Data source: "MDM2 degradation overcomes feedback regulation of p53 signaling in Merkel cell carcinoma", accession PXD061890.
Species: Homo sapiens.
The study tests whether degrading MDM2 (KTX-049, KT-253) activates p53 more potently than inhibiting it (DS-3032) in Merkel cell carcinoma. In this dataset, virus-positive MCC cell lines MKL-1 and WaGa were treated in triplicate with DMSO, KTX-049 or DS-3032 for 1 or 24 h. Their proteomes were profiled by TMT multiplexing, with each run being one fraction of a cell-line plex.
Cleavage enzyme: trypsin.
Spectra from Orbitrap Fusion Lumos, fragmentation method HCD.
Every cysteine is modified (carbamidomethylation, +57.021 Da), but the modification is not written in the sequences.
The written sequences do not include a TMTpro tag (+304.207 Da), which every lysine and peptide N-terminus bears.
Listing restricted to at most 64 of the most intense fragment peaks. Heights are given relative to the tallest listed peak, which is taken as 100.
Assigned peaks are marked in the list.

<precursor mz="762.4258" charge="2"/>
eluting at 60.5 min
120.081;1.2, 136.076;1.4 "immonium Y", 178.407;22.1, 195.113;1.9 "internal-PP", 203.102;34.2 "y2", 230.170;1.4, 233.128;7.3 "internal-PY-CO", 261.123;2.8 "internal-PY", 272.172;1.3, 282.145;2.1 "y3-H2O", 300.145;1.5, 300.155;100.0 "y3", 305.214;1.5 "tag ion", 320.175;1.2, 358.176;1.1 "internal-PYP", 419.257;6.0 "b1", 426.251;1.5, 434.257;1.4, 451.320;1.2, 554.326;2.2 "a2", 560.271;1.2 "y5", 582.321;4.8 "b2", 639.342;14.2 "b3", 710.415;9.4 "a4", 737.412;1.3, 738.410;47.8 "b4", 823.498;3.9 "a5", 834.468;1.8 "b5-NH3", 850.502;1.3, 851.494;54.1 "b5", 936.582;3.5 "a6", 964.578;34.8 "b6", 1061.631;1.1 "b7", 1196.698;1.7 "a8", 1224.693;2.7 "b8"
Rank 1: NYGVIIPYPPS
Estimated confidence: very strong, 99%
Modifications: only the fixed ones
Elemental formula: C67[13C]7H111N13[15N]2O19
Calculated mass: 1522.8356 Da
Explained intensity: 91%
Cleavages seen: 9 of 10
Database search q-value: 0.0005
Precursor neutral mass: 1522.837 Da
Peptide ends: one end was not made by the enzyme
Order taken from the database: P10-S11